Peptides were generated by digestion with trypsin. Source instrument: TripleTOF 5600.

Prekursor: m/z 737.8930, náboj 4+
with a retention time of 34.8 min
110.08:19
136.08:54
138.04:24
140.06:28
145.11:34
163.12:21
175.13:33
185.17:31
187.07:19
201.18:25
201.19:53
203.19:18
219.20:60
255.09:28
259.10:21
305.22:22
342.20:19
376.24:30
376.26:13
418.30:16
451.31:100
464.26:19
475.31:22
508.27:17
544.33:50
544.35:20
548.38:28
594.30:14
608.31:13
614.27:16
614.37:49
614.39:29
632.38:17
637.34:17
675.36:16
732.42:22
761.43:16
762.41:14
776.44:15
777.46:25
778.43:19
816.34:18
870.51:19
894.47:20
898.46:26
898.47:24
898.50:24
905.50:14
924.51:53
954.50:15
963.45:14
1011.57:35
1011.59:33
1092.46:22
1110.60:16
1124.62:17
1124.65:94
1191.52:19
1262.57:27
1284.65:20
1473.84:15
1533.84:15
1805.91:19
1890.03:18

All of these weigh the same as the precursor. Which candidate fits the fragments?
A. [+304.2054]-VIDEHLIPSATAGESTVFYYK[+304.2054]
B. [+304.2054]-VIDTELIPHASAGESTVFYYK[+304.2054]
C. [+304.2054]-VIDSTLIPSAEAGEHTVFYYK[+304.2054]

Candidate A, [+304.2054]-VIDEHLIPSATAGESTVFYYK[+304.2054].

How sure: 99%
Ions assigned: 451.31: y1; 614.37: y2; 632.38: b3; 761.43: b4; 776.44: b12 2+; 777.46: y3; 898.50: b5; 924.51: y4; 954.50: b16-H2O 2+; 1011.57: b6; 1124.62: y6; 1124.65: b7; 1533.84: b12-H2O